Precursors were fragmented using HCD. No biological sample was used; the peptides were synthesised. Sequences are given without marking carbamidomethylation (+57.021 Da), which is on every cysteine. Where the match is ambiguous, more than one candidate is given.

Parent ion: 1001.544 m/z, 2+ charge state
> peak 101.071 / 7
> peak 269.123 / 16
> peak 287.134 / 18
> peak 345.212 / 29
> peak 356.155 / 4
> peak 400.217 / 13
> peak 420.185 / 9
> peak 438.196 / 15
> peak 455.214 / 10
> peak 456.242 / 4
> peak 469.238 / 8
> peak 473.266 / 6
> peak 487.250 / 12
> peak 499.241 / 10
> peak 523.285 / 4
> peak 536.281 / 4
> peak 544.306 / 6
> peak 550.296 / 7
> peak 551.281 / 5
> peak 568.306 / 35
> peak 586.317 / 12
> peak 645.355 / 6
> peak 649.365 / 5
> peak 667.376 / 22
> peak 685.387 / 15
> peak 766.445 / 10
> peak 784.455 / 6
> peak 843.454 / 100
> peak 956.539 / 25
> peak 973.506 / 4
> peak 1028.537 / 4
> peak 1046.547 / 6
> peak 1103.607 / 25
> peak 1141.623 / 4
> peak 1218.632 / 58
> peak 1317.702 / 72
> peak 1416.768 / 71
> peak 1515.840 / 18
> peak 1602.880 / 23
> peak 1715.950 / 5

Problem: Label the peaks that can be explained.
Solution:
y(3) +PTK: 345.212
y(4) +Q: 473.266
y(5) +A: 544.306
y(6) +T: 645.355
y(8) +PT: 843.454
y(9) +L: 956.539
y(10) +F: 1103.607
y(11) +D: 1218.632
y(12) +V: 1317.702
y(13) +V: 1416.768
y(14) +V: 1515.840
y(15) +S: 1602.880
y(16) +L: 1715.950
b(3) +GTQ: 287.134
b(4) +L: 400.217
b(5) +S: 487.250
b(6) +V: 586.317
b(7) +V: 685.387
b(8) +V: 784.455
b(10) +DF: 1046.547
y(4)-NH3: 456.242
b(3)-H2O: 269.123
b(5)-H2O: 469.238
b(6)-H2O: 568.306
b(7)-H2O: 667.376
b(8)-H2O: 766.445
b(10)-H2O: 1028.537
b(11)-H2O: 1141.623
imm. Q: 101.071

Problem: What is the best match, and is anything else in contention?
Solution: {"GTQLSVVVDFLPTTAQPTK": "99%"}